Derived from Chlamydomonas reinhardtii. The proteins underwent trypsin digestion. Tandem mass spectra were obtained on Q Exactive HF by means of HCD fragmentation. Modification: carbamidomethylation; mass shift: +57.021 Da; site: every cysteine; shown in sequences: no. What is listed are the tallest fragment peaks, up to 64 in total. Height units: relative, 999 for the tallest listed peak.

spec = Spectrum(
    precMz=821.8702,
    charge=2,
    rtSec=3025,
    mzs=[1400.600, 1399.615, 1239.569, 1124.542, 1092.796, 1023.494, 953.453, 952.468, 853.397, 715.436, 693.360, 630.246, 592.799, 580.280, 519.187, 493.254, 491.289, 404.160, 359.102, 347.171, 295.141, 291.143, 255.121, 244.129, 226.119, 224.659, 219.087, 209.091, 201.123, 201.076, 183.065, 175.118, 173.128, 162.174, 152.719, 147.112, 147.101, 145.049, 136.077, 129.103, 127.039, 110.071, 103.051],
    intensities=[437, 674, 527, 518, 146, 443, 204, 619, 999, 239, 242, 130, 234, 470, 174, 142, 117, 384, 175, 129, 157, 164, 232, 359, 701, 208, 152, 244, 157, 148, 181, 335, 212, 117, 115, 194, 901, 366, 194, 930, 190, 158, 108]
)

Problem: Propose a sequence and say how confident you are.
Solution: {"DKCDTAVCISGGGFR": "99%"}

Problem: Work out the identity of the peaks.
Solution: 853.397 y8 | 226.119 b2-H2O | 1399.615 y13 | 952.468 y9 | 1239.569 y12 | 1124.542 y11 | 580.280 y6 | 1023.494 y10 | 404.160 b3 | 244.129 b2 | 175.118 y1 | 693.360 y7 | 173.128 internal-IS-CO | 519.187 b4 | 201.123 internal-IS | 493.254 y5

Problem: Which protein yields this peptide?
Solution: Uncharacterized protein (CHLRE_12g534050v5, A0A2K3D506), residues 92 to 106.

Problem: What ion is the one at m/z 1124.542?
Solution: What appears at m/z 1124.542 is y11, namely the last 11 residues (TAVCISGGGFR), charge 1+.